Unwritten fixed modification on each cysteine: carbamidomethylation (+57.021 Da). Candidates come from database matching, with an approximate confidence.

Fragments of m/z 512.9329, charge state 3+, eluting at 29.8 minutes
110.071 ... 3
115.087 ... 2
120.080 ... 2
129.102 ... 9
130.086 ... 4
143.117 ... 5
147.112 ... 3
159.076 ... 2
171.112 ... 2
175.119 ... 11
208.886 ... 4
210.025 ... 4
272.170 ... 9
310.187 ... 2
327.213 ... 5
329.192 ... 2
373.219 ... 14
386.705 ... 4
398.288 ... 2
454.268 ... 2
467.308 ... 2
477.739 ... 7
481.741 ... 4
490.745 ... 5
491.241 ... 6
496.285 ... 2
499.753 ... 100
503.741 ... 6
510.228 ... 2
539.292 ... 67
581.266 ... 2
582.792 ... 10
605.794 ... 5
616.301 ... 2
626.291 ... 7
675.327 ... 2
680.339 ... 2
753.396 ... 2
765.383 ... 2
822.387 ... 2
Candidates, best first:
  AVRPDPERQDTPR	99%
Elemental formula: C63H105N23O22
Monoisotopic mass: 1535.7805 Da
Error: -2.3 ppm
Bond coverage: 8 of 12
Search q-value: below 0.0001
Protein: Deoxyribose-phosphate aldolase (RAM_04500, A0A9R0NRN2)
Protein positions: 91-103
Neutral mass: 1535.777 Da
Residues whose order the peaks leave open: A1-V2, P4-D5, P6-E7, Q9-D10
Peak identities: 175.119 y1, 272.170 y2, 373.219 y3, 616.301 y5, 386.705 y6++, 499.753 y8++, 605.794 y10++, 171.112 b2, 327.213 b3, 539.292 b5, 765.383 b7, 582.792 b10++, 490.745 y8-H2O++, 491.241 y8-NH3++, 675.327 y11-NH3++, 310.187 b3-NH3, 143.117 a2, 626.291 internal PERQD

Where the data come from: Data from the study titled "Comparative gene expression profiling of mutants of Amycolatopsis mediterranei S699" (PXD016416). Biological source: Amycolatopsis mediterranei S699. Experimental condition: material: cells. Enzyme used for proteolysis: trypsin. Data were collected on Q Exactive.